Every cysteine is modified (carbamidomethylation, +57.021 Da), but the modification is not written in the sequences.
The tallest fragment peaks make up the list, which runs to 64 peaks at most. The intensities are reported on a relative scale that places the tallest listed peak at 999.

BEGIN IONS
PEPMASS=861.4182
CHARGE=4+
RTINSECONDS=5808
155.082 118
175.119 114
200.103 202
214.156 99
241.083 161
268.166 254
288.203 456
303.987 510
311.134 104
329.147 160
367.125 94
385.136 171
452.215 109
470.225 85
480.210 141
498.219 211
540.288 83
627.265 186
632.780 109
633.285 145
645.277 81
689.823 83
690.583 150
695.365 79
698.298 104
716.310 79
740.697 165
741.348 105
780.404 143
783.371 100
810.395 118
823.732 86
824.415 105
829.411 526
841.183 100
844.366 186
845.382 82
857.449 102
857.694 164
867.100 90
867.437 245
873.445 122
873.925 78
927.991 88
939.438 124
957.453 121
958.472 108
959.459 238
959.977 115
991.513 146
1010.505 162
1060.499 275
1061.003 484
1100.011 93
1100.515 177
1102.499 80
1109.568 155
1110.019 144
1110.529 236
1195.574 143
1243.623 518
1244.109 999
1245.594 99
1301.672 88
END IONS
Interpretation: EEGSLEAQLPGLVSDGDWHEAIVNINEHDIR, very high, 99%
Theoretical neutral mass: 3441.6437 Da
Precursor error: +0.0 ppm
Explained intensity: 57%
Bond coverage: 15 of 30
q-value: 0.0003
Protein's organism: Danio rerio
Precursor neutral mass: 3441.644 Da
Order not shown by the fragments: E1-E6, P10-L12, S14-D15, G16-D17, H19-I22, N24-I25, N26-E27, H28-D29
Fragment annotation: 155.082 = internal-PG, 175.119 = y(1), 200.103 = internal-AQ, 241.083 = b(2)-H2O, 268.166 = internal-LPG, 288.203 = y(2), 311.134 = internal-EAQ-H2O, 329.147 = internal-EAQ, 385.136 = b(4)-H2O, 498.219 = b(5)-H2O, 540.288 = y(4), 627.265 = b(6)-H2O, 645.277 = b(6), 698.298 = b(7)-H2O, 716.310 = b(7), 780.404 = y(13)^2, 783.371 = y(6), 829.411 = y(22)^3, 844.366 = b(8), 867.100 = y(23)^3, 867.437 = y(23)^3 iso1, 873.445 = y(14)^2, 939.438 = b(9)-H2O, 957.453 = b(9), 959.459 = y(16)^2, 1010.505 = y(8), 1060.499 = y(18)^2, 1061.003 = y(18)^2 iso1, 1102.499 = b(21)-NH3^2, 1109.568 = y(9), 1110.019 = y(19)^2, 1110.529 = y(19)^2 iso1, 1243.623 = y(22)^2

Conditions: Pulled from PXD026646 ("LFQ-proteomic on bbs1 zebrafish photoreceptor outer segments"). Organism of origin: Danio rerio. Experimental condition: material: photoreceptor outer segments (retina); genotype: wild type sibling; time: adult, 5 months; extract: sucrose gradient enriched outer segments. Digest: trypsin. Fragmentation by HCD; spectra measured on Q Exactive HF.